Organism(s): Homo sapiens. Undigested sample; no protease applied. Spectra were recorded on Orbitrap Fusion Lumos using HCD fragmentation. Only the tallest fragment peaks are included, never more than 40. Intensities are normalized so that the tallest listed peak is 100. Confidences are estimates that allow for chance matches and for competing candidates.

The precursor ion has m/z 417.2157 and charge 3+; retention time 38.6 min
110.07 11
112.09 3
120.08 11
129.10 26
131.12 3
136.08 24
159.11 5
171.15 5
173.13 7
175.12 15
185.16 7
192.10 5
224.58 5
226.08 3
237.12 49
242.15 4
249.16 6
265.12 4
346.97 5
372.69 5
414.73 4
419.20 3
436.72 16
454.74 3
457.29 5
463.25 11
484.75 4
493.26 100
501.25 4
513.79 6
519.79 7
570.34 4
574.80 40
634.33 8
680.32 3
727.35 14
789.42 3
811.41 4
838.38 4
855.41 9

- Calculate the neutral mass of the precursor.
  1248.625 Da. Working: subtract the proton mass 1.00728 from the m/z, then multiply by 3.

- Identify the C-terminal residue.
  Arginine, R.

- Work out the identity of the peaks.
  y1 +R at 175.12; y3 +YY at 501.25; y5^2 +SR at 372.69; y6^2 +Q at 436.72; y7^2 +L at 493.26; y8^2 +Y at 574.80; b2 +TY at 265.12; y5-17 at 727.35; y6-17 at 855.41; y7-17^2 at 484.75; a2 at 237.12; internal LQ at 242.15; imm(R-17) at 112.09; imm(Y) at 136.08

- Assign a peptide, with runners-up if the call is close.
  TYLQSRYYR (99%)

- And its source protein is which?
  Homeodomain-interacting protein kinase 1 (HIPK1, Q86Z02), residues 351 to 359 (not unique: other genes encoding it, 2).